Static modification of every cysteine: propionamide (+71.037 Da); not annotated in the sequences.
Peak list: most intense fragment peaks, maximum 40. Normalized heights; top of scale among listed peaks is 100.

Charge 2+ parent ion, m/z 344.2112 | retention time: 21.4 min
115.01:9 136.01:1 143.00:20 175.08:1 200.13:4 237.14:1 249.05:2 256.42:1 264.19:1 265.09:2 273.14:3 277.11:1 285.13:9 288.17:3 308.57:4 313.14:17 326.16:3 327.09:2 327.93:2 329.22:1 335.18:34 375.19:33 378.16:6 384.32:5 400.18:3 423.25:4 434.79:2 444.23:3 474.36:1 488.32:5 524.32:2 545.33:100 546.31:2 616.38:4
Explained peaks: 375.19 y_3 +ISR, 488.32 y_4 +L, 200.13 b_3 +GAA, 313.14 b_4 +L, 285.13 a_4, 335.18 parent-H2O^2+
First choice: GAALISR
ID confidence: probable
Competing matches: none found
Calculated monoisotopic mass: 686.4075 Da
Error: +0.5 ppm
Intensity explained: 35%
Observed mass: 686.408 Da
Order taken from the database: G1-A3, I5-R7

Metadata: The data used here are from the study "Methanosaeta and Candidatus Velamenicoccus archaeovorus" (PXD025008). Conditions of this sample: run type: fraction series; organism: Methanosaeta and Candidatus Velamenicoccus archaeovorus (enrichment culture); material: cells; medium: methanogenic medium with limonene as carbon source; extract: 10 000 S pellet (10kS cells); fraction: gel slice 02. Digest: trypsin. The mass spectrometer used was LTQ Orbitrap Velos, with CID as the fragmentation method. Low-resolution MS/MS; allow 0.5 m/z on fragment masses.